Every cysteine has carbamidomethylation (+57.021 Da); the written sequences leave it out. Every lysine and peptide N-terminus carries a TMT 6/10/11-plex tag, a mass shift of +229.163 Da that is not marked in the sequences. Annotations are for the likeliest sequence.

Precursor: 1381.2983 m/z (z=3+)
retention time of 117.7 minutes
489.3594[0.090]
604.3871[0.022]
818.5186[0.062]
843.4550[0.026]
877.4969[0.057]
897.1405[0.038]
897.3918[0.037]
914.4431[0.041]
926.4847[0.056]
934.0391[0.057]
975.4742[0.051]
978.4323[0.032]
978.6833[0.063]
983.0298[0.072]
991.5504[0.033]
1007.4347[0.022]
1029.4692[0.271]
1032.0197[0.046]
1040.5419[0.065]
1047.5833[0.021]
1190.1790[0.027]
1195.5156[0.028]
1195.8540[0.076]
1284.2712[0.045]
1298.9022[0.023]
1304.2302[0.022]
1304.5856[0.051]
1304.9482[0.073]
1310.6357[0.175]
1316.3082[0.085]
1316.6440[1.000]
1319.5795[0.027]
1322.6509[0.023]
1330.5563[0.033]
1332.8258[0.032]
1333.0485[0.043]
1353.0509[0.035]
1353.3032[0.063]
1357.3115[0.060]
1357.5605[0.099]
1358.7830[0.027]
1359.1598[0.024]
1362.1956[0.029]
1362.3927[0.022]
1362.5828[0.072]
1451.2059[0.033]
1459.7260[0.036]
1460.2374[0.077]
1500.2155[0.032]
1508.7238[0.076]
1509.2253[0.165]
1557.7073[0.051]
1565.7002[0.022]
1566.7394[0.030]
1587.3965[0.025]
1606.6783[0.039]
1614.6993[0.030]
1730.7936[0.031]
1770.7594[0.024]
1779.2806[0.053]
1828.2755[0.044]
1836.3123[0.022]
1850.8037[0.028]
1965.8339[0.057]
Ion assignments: 489.36 y2; 604.39 y3; 818.52 y5; 843.46 y10++; 914.44 b6; 926.48 y12-H3PO4++; 975.47 y12++; 983.03 y13-H3PO4++; 1032.02 y13++; 1040.54 y14-H3PO4++; 1047.58 y7; 1508.72 y22-H3PO4++; 1509.23 y22-H3PO4++ M+1; 1557.71 y22++
Top hit: SEQPNENGNENYMIDDLPS[+79.9663]NKS[+79.9663]NDTLDIK [highly likely]
Mods: phosphorylation on S19 and phosphorylation on S22; Elemental formula: C159[13C]12H274N41[15N]3O68P2S; Calculated monoisotopic mass: 4140.8845 Da; Precursor error: -2.8 ppm; Intensity explained: 20%; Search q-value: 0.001; Protein: DNA replication licensing factor MCM3 (PF3D7_0527000, Q8I3J5); Position in protein: 860-888; Protein's organism: Plasmodium falciparum; Observed mass: 4140.873 Da; Order not fixed by the main ion series: S1-E6, G8-D16, P18-S19, N20-S22, N23-D24, T25-L26, I28-K29

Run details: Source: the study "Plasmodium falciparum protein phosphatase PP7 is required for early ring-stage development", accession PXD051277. This one is from Plasmodium falciparum 3D7. Sample conditions: strain: 3D7 DiCre PP7-HA:loxP; material: schizonts (saponin-lysed parasite pellet); medium: RPMI 1640 with Albumax II in human erythrocytes; extract: SMOAC phosphopeptide enrichment, basic reversed-phase fractionation; tmt channels: vehicle (DMSO) vs rapamycin-induced PP7 disruption, 5 each; fraction: fraction 4. Protein digestion was performed with trypsin. Instrument: Orbitrap Eclipse, CID.